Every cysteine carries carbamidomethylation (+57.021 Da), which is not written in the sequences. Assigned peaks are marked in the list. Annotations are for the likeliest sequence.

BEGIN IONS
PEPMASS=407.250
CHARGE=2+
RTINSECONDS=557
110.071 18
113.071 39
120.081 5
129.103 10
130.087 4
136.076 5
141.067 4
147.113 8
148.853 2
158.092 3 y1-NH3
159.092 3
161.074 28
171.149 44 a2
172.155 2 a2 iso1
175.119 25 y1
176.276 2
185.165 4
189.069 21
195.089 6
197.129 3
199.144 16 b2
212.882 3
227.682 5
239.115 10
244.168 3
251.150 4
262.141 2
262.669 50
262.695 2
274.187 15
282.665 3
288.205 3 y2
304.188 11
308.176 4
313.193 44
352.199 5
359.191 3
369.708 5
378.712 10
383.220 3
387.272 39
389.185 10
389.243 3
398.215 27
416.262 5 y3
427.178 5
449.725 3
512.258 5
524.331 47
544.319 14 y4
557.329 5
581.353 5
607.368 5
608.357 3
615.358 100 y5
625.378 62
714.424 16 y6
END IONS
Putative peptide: VVAQQIR
Est. probability: 99%
Not ruled out: none
Modifications: none
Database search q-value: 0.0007
From protein: Alpha-L-iduronidase (IDUA, P35475)
Position in protein: 278-284
Protein's organism: Homo sapiens
Precursor neutral mass: 812.485 Da

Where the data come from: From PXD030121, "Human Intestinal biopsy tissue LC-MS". The sample was obtained from Homo sapiens. Cleavage enzyme: trypsin. The instrument was Orbitrap Exploris 480, and the fragmentation method was HCD.